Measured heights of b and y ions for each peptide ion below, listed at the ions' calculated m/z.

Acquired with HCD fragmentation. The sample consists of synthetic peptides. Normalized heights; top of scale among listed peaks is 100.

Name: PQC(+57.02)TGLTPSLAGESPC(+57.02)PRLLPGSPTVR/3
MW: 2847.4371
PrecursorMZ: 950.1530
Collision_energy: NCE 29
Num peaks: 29
175.119 8 y1
226.119 53 b2
280.164 1 y5(2+)
386.149 26 b3
472.288 1 y4
487.197 9 b4
544.218 5 b5
596.862 1 y11(2+)
616.341 1 y6
657.302 10 b6
713.394 4 y7
725.403 5 y13(2+)
758.350 11 b7
768.919 16 y14(2+)
826.478 1 y8
833.441 1 y15(2+)
861.951 9 y16(2+)
897.470 11 y17(2+)
942.435 1 b9
954.012 4 y18(2+)
997.528 5 y19(2+)
1046.054 100 y20(2+)
1055.519 1 b10
1096.578 40 y21(2+)
1153.120 8 y22(2+)
1181.631 22 y23(2+)
1232.155 21 y24(2+)
1312.170 32 y25(2+)
1376.199 1 y26(2+)

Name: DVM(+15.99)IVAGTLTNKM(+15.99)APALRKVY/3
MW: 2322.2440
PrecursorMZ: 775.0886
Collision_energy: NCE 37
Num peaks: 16
182.081 33 y1
215.103 32 b2
283.176 4 y4(2+)
362.138 100 b3
475.222 17 b4
565.346 10 y4
574.291 4 b5
645.328 6 b6
760.935 6 y13(2+)
839.969 15 y15(2+)
846.520 40 y7
875.488 24 y16(2+)
917.557 27 y8
925.022 18 y17(2+)
981.564 6 y18(2+)
1064.592 13 y9

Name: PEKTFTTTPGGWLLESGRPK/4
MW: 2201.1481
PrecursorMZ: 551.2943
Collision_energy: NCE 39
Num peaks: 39
147.113 8 y1
153.101 2 y4(3+)
225.126 1 y6(3+)
227.103 21 b2
244.166 22 y2
272.664 5 y5(2+)
302.160 2 b5(2+)
337.185 5 y6(2+)
352.684 1 b6(2+)
355.198 16 b3
393.727 7 y7(2+)
400.267 2 y3
432.907 3 y12(3+)
450.269 3 y8(2+)
453.732 1 b8(2+)
456.245 9 b4
457.288 21 y4
544.320 90 y5
559.280 4 b11(2+)
571.819 2 y10(2+)
600.330 5 y11(2+)
603.314 5 b5
648.857 28 y12(2+)
652.320 3 b12(2+)
659.358 4 y18(3+)
673.363 100 y6
699.380 4 y13(2+)
704.361 7 b6
765.404 1 b14(2+)
786.447 68 y7
805.409 6 b7
899.531 22 y8
906.457 8 b8
1085.610 3 y9
1117.552 6 b11
1142.632 4 y10
1199.653 7 y11
1296.706 2 y12
1303.632 2 b12

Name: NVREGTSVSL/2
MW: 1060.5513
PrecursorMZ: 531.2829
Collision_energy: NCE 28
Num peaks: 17
132.102 20 y1
214.119 2 b2
219.134 85 y2
318.202 2 y3
370.220 3 b3
372.685 3 b7(2+)
422.220 2 b8(2+)
465.736 14 b9(2+)
474.261 2 y9(2+)
499.262 2 b4
556.284 2 b5
657.331 8 b6
744.363 44 b7
843.432 100 b8
848.447 10 y8
930.464 23 b9
947.516 1 y9

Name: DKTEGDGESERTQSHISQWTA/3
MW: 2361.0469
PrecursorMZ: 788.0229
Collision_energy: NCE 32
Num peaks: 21
173.092 12 b3(2+)
191.103 71 y2
244.129 99 b2
345.177 39 b3
377.182 28 y3
474.219 17 b4
505.241 6 y4
531.241 8 b5
592.273 8 y5
646.268 22 b6
717.311 9 b13(2+)
760.827 16 b14(2+)
829.356 100 b15(2+)
858.900 20 y15(2+)
885.898 52 b16(2+)
929.414 53 b17(2+)
944.925 12 y17(2+)
993.443 68 b18(2+)
1009.446 16 y18(2+)
1059.970 19 y19(2+)
1086.483 10 b19(2+)

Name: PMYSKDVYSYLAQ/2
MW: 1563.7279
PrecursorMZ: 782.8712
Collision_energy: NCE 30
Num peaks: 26
147.076 99 y1
218.114 100 y2
229.101 25 b2
331.198 11 y3
392.164 12 b3
479.196 7 b4
492.728 2 b8(2+)
494.261 3 y4
536.244 7 b9(2+)
581.293 3 y5
607.291 9 b5
617.776 13 b10(2+)
674.318 3 b11(2+)
709.837 1 b12(2+)
722.318 13 b6
744.356 2 y6
821.386 18 b7
984.450 14 b8
1071.482 15 b9
1086.547 2 y9
1173.579 3 y10
1234.545 23 b10
1336.642 4 y11
1347.629 14 b11
1418.666 8 b12
1467.682 1 y12

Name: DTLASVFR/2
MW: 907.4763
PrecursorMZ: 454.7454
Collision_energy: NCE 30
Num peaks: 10
175.119 10 y1
217.082 23 b2
322.187 6 y2
330.166 8 b3
346.708 1 y6(2+)
401.203 2 b4
421.256 8 y3
508.288 62 y4
579.325 100 y5
692.409 51 y6

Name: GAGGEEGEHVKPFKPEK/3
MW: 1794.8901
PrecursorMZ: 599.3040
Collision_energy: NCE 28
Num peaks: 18
129.066 17 b2
147.113 3 y1
186.087 6 b3
243.109 3 b4
372.151 2 b5
373.208 7 y3
373.216 7 y6(2+)
501.194 2 b6
526.244 3 b11(2+)
555.327 2 y9(2+)
648.359 16 y11(2+)
712.880 24 y12(2+)
745.424 8 y6
777.402 13 y13(2+)
805.912 18 y14(2+)
834.423 100 y15(2+)
873.519 2 y7
923.385 3 b10

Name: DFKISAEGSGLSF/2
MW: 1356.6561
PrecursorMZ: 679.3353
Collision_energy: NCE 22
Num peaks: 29
166.086 26 y1
253.118 100 y2
263.103 5 b2
366.202 3 y3
391.198 8 b3
423.224 5 y4
424.711 1 b8(2+)
468.227 1 b9(2+)
496.738 7 b10(2+)
504.282 14 b4
510.256 3 y5
548.288 2 y11(2+)
553.280 18 b11(2+)
567.277 17 y6
591.314 11 b5
596.796 41 b12(2+)
621.822 1 y12(2+)
662.351 10 b6
696.320 9 y7
767.357 8 y8
791.393 15 b7
848.415 3 b8
854.389 6 y9
935.447 7 b9
967.473 8 y10
992.468 20 b10
1095.568 5 y11
1105.552 42 b11
1192.584 8 b12